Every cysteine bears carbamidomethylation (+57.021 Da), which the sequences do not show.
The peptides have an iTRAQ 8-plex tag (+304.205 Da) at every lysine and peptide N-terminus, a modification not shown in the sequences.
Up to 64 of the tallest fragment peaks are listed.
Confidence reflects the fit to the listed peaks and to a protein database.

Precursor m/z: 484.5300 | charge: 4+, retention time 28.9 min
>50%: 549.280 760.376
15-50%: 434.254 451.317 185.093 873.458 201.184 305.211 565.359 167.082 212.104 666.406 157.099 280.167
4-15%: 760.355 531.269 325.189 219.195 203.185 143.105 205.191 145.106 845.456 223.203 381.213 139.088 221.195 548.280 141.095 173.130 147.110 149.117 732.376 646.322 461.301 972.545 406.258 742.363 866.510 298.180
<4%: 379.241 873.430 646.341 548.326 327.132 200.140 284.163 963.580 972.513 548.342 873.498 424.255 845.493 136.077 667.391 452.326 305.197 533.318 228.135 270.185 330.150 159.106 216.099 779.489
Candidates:
* EDPNLVPSITNK (prob. 99%)
Mods: only the fixed ones | Theoretical neutral mass: 1934.0934 Da | Intensity explained: 62% | Backbone bonds with an ion: 9 of 11 | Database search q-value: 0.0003 | Source protein: Cytochrome c oxidase subunit 5B, mitochondrial (COX5B, A0ABI7XDT4) | Protein positions: 75-86
Fragment matches: 167.082: int(PS-H2O); 185.093: int(PS); 200.140: int(NL-CO); 212.104: int(PN); 216.099: int(TN); 228.135: int(NL); 305.211: intact tag; 325.189: int(PNL); 327.132: int(DPN); 406.258: a1; 424.255: int(PNLV); 434.254: b1; 451.317: y1; 531.269: b2-H2O; 549.280: b2; 565.359: y2; 666.406: y3; 732.376: a4; 742.363: b4-H2O; 760.376: b4; 779.489: y4; 873.458: b5; 963.580: y6

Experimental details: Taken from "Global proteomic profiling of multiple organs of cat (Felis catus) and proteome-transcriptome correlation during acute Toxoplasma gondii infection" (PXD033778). The biological material was derived from Felis catus. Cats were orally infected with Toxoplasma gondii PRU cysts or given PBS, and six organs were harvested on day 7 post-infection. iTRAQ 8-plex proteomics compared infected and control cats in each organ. Sample details: time: 7 days post-infection. enzyme=trypsin. The instrument in this experiment was TripleTOF 5600.